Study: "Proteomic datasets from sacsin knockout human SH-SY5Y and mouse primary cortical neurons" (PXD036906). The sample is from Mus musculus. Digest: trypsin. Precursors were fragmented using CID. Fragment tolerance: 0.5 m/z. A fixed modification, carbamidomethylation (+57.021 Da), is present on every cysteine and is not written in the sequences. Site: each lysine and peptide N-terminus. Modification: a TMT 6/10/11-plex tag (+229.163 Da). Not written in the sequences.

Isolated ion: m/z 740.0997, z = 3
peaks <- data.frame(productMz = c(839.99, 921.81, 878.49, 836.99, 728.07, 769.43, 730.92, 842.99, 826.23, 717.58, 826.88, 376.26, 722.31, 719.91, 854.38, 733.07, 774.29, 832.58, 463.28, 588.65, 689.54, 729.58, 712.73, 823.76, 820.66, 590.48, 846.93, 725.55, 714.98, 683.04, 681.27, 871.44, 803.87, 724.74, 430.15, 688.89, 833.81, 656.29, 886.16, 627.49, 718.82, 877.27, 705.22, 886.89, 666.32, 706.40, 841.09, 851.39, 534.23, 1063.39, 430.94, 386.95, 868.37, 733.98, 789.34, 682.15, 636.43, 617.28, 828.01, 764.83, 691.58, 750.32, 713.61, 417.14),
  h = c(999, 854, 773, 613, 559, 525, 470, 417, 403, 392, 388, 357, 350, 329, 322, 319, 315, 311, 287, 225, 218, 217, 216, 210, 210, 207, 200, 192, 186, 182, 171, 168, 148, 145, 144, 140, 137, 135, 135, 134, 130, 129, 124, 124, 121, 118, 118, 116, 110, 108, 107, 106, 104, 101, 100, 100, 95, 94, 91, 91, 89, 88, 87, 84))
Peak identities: {"376.26": "y1", "463.28": "y2", "534.23": "y3", "681.27": "y4", "656.29": "b10++", "769.43": "b12++", "842.99": "b13++", "878.49": "b14++", "921.81": "b15++", "682.15": "y4 13C"}
Match: DLLNENVQVGLLFASK
Confidence in the match: 90%
Mods: only the fixed ones | Molecular formula: C95[13C]8H170N22[15N]2O29 | Theoretical neutral mass: 2217.2775 Da | Precursor mass error: -0.1 ppm | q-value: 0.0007 | Organism: Mus musculus